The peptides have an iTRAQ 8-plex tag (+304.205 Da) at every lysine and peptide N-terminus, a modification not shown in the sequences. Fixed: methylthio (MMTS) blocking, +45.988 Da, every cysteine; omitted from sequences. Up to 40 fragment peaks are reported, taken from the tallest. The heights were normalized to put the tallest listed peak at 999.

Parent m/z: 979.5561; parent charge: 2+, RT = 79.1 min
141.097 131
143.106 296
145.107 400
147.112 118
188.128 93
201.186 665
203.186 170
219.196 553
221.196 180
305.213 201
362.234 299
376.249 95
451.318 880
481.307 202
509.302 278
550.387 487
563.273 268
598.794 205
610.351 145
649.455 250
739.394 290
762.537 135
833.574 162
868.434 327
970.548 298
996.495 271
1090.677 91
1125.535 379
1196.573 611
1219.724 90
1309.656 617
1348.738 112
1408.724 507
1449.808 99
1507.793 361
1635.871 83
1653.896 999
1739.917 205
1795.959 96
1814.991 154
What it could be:
1) GFTEEQEALVVK - 99%
Modifications: only the fixed ones
Precursor error: -0.3 ppm
Explained intensity: 59%
Fragment assignments:
mz,ion
451.318,y1+
550.387,y2+
649.455,y3+
762.537,y4+
833.574,y5+
1090.677,y7+
1219.724,y8+
1449.808,y10+
362.234,b1+
509.302,b2+
610.351,b3+
739.394,b4+
868.434,b5+
996.495,b6+
1125.535,b7+
1196.573,b8+
1309.656,b9+
1408.724,b10+
1507.793,b11+
481.307,a2+
970.548,parent-H2O++
305.213,intact tag

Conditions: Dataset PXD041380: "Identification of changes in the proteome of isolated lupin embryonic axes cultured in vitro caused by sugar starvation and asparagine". Organisms in this study: Lupinus albus and Lupinus mutabilis. Experimental condition: material: embryonic axes; time: 96 h in vitro culture; medium: Heller medium. For digestion, trypsin was used. Instrument | Q Exactive.